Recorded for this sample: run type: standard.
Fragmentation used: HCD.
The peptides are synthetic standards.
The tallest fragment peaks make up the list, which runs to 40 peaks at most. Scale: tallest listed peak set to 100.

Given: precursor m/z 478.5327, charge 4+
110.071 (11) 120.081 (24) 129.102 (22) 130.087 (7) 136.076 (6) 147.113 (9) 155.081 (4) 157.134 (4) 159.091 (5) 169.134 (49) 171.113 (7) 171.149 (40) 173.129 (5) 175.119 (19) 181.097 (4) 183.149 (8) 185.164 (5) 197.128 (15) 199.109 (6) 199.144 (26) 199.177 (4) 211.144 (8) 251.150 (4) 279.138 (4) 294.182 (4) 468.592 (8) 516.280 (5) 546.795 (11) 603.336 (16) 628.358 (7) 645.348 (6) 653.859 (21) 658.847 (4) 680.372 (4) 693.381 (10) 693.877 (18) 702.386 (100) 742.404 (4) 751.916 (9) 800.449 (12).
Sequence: VVIPVPTLGHRNPWVAR
Match probability: 99%
Other contenders: n/a
PTMs: none
Chemical formula: C89H143N27O20
Precursor error: +0.7 ppm
Intensity explained: 79%
Cleavages seen: 10 of 16
Neutral mass: 1910.102 Da
Stretches of unproven order: G9-R11, P13-A16
Matched peaks: imm. H 110.071, imm. W 159.091, int(PV-CO) 169.134, int(LG) 171.113, a2 171.149, y1 175.119, int(PT-H2O) 181.097, int(IP-CO) 183.149, int(PV) 197.128, int(PT) 199.109, b2 199.144, int(IP) 211.144, int(PVP) 294.182, y12 3+ 468.592, y9 2+ 546.795, y10 2+ 603.336, y5 628.358, y11-NH3 2+ 645.348, y11 2+ 653.859, y12-H2O 2+ 693.381, y12-NH3 2+ 693.877, y12 2+ 702.386, y6 742.404, y13 2+ 751.916, y14 2+ 800.449